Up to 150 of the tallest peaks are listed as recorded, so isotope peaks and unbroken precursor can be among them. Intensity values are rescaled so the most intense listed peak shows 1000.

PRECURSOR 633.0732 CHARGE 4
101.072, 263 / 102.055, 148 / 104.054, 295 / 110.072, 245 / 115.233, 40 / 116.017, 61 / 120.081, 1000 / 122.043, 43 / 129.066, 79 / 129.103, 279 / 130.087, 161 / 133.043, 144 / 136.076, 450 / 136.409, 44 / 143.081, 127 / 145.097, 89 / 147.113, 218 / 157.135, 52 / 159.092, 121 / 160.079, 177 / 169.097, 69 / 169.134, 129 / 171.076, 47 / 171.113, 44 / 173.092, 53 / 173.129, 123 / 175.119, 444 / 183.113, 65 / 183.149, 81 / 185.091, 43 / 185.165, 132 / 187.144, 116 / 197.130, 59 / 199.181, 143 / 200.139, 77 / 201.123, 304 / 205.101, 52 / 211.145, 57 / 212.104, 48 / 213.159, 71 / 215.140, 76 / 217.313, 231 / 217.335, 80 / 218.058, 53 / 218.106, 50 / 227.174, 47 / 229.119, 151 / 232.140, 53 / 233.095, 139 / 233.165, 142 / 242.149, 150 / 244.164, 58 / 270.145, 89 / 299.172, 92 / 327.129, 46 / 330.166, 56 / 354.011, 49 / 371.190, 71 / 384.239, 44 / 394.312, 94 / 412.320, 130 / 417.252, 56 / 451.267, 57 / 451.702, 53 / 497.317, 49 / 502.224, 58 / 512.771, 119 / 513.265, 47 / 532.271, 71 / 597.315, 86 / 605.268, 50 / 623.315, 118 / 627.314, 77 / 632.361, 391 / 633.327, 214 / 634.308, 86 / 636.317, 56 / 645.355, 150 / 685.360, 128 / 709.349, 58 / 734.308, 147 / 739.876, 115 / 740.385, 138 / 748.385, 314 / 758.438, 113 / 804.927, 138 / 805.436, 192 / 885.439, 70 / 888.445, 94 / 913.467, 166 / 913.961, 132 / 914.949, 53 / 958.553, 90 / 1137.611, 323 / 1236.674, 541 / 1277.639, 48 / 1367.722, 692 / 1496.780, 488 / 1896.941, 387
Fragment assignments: [(101.07, "Q immonium"), (102.06, "E immonium"), (104.05, "M immonium"), (110.07, "H immonium"), (133.04, "C(cam) immonium"), (175.12, "y1"), (205.10, "a2"), (233.10, "b2"), (242.15, "LAG internal"), (299.17, "LGQ internal"), (371.19, "QIE internal"), (502.22, "b5-H2O"), (512.77, "y8++"), (597.32, "y4"), (709.35, "y5-NH3"), (739.88, "y12-NH3++"), (748.39, "y12++"), (804.93, "y13++"), (805.44, "y13++ iso1"), (913.47, "y15++"), (913.96, "y15++ iso1"), (1137.61, "y9"), (1236.67, "y10"), (1367.72, "y11"), (1896.94, "y16")]
Top hit: MTTSVLAGC[Carbamidomethyl]IQMVLGQIEEHRR - secure
Chemical formula: C105H181N33O33S3; Monoisotopic mass: 2528.2662 Da; Mass error: -1.0 ppm; Share of listed intensity explained: 38%; Cleavages seen: 11 of 21; Source protein: Cullin-9 isoform X1 (cul9, A0AC58H3W0); Taxon: Danio rerio; Measured neutral mass: 2528.264 Da

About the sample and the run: Sample origin: Danio rerio. The sample: material: regenerating mandible tissue. The protease used was trypsin. Recorded on Q Exactive HF. Multiply charged fragments may be listed at their singly charged m/z, since the data were charge-deconvoluted.